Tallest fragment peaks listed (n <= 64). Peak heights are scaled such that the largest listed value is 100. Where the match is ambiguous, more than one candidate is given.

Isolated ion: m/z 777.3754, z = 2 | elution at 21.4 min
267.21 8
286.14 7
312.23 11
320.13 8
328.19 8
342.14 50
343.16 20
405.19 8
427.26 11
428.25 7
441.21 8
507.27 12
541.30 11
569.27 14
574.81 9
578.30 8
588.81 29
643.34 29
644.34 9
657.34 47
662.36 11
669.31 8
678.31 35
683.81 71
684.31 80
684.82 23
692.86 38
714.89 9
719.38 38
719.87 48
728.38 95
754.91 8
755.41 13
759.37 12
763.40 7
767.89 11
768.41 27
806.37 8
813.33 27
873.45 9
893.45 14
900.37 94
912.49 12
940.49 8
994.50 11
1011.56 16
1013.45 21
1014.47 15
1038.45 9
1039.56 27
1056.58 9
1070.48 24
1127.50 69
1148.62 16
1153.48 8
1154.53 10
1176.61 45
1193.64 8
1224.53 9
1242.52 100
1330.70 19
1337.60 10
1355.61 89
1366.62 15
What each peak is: internal-LDG (286.14); b3 (312.23); internal-VLD (328.19); y3 (342.14); internal-DQV (343.16); b4 (427.26); y4 (441.21); b6 (541.30); y5 (569.27); y13-H2O++ (669.31); y13++ (678.31); y6 (684.31); y8 (900.37); y9 (1013.45); y10 (1070.48); y11 (1127.50); y12-H2O (1224.53); y12 (1242.52); y13-H2O (1337.60); y13 (1355.61)
Matches:
1. VVLDGGLSEDQVHDA - 99%
Modified residues: none | Molecular formula: C65H104N18O26 | Theoretical neutral mass: 1552.7369 Da | Mass error: -0.4 ppm | Intensity explained: 44% | Bonds covered: 10 of 14 | Protein: Alkyl hydroperoxide reductase AhpD (ahpD, Q1DC08) | Species: Myxococcus xanthus | Order taken from the database: S8-E9, H13-A15

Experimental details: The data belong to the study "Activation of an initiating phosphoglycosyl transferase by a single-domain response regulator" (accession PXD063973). Sample: Myxococcus xanthus DK 1622. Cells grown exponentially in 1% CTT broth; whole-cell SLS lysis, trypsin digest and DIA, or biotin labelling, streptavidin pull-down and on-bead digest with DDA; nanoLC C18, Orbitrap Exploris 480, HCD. Recorded for this sample: strain: DK1622 background; material: cells. Protease: trypsin. Recorded with HCD fragmentation (instrument: Orbitrap Exploris 480).